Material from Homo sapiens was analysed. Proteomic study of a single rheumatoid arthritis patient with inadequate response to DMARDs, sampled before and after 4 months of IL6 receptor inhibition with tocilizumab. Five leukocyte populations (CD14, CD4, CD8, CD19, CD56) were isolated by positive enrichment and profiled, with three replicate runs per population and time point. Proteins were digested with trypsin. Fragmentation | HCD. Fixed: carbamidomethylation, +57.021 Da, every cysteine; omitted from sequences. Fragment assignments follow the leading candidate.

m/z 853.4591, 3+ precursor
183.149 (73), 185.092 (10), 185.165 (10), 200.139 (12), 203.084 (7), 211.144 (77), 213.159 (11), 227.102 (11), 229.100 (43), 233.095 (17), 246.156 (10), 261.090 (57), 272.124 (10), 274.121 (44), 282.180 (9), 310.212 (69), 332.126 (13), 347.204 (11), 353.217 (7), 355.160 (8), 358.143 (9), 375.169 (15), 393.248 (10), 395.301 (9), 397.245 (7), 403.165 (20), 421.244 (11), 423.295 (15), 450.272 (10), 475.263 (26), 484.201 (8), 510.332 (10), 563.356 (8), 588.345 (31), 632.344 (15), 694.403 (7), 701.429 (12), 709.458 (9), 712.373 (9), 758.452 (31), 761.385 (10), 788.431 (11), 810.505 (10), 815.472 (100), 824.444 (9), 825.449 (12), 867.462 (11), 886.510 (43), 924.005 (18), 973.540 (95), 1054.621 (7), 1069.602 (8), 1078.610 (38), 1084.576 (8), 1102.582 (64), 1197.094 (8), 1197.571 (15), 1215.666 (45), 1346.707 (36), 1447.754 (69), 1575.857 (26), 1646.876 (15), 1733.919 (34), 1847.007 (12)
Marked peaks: 246.16 = y2 +AR | 347.20 = y3 +T | 475.26 = y4 +Q | 588.35 = y5 +I | 701.43 = y6 +L | 758.45 = y7 +G | 815.47 = y8 +G | 886.51 = y9 +A | 973.54 = y10 +S | 1102.58 = y11 +E | 1215.67 = y12 +L | 1346.71 = y13 +M | 1447.75 = y14 +T | 1575.86 = y15 +K | 788.43 = y15(2+) | 1646.88 = y16 +A | 1733.92 = y17 +S | 867.46 = y17(2+) | 1847.01 = y18 +I | 924.01 = y18(2+) | 1078.61 = y21(2+) +PIV | 274.12 = b3 +AAM | 403.17 = b4 +E | 712.37 = b7 +PIV | 825.45 = b8 +I | 1084.58 = y11-H2O | 1069.60 = y21-H2O(2+) | 375.17 = a4 | 183.15 = internal PI-CO | 185.17 = internal IV-CO | 200.14 = internal AK | 203.08 = internal AM | 211.14 = internal PI | 213.16 = internal IV | 227.10 = internal EP | 233.10 = internal TM | 261.09 = internal ME | 310.21 = internal PIV | 332.13 = internal AME | 358.14 = internal MEP | 423.30 = internal PIVI | 510.33 = internal PIVIS
Top candidate: AAMEPIVISAKTMLESAGGLIQTAR (confident)
Modifications: none | Calculated mass: 2557.3608 Da | Error: -2.1 ppm | Bond coverage: 19 of 24 | Protein's organism: Homo sapiens | Measured neutral mass: 2557.355 Da | Residues whose order the peaks leave open: A1-M3, P5-V7, A24-R25